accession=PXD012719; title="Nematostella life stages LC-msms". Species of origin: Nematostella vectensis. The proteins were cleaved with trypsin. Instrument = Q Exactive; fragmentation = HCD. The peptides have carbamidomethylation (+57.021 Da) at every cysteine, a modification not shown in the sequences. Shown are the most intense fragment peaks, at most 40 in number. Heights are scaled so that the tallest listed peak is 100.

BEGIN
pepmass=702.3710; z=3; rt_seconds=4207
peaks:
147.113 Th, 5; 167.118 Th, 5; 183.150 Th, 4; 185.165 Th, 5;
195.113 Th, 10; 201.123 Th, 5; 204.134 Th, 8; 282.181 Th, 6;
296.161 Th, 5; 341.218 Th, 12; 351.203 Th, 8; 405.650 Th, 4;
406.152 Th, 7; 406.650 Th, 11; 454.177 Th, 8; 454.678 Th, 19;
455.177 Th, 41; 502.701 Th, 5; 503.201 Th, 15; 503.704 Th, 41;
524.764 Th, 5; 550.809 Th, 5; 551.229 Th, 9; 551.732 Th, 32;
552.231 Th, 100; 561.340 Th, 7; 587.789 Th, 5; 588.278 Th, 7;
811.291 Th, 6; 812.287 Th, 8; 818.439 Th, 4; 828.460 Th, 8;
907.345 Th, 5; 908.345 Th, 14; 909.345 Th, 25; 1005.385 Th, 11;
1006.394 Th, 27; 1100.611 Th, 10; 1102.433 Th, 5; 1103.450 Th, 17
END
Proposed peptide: LDNKDQYKPNTLNPIFGK
Assignment confidence: 90%
PTMs: none
Molecular formula: C95H149N25O29
Calculated mass: 2104.0953 Da
Matched intensity: 9%
Cleavages seen: 5 of 17
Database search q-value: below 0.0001
Source protein: C2 domain-containing protein (NEMVEDRAFT_v1g98802, A7RZG6)
Position in protein: 1394-1411
Observed mass: 2104.091 Da
Residues whose order the peaks leave open: L1-K8, P9-N13, P14-I15
What each peak is: y10 (1100.611); y3 (351.203); y2 (204.134); y5 (561.340); a2 (201.123); y1 (147.113); y10^2 (550.809)